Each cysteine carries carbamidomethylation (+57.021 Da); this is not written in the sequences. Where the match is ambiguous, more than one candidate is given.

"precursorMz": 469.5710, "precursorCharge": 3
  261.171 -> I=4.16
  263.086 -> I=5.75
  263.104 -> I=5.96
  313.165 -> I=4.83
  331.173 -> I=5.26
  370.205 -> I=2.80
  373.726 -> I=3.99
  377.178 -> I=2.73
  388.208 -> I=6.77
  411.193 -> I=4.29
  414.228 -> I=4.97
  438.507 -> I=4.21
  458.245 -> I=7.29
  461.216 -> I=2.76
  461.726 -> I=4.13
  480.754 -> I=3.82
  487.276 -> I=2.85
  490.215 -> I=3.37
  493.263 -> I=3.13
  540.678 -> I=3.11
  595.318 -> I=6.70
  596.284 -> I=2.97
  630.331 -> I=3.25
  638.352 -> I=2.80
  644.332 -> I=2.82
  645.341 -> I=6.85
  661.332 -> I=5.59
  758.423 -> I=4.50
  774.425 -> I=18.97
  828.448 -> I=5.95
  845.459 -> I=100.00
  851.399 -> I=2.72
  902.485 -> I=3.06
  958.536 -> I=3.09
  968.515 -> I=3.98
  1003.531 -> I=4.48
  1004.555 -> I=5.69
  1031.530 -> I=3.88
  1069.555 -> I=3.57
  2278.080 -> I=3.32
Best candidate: LHHVSSLAWLDE
Assignment confidence: confident, 99%
Modifications: none
Chemical formula: C64H95N17O19
Calculated mass: 1405.6990 Da
Matched intensity: 56%
Bond coverage: 8 of 11
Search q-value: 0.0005
Source protein: WD repeat-containing protein 1 (Wdr1, Q5RKI0)
Residues: 576-587
Assignments: y2 at 263.086, b3 at 388.208, b4 at 487.276, b6 at 661.332, b6(2+) at 331.173, b7 at 774.425, b8 at 845.459, b9 at 1031.530, b11(2+) at 630.331, b8-H2O(2+) at 414.228

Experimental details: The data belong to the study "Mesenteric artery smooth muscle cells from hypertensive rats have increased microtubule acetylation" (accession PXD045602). organism=Rattus norvegicus. Sample conditions: material: mesenteric artery; extract: anti-acetylated tubulin immunoprecipitation, trypsin and Glu-C digest. The enzyme used for digestion was trypsin. Measured on timsTOF Pro. Note that fragments of known charge are reported as if singly charged.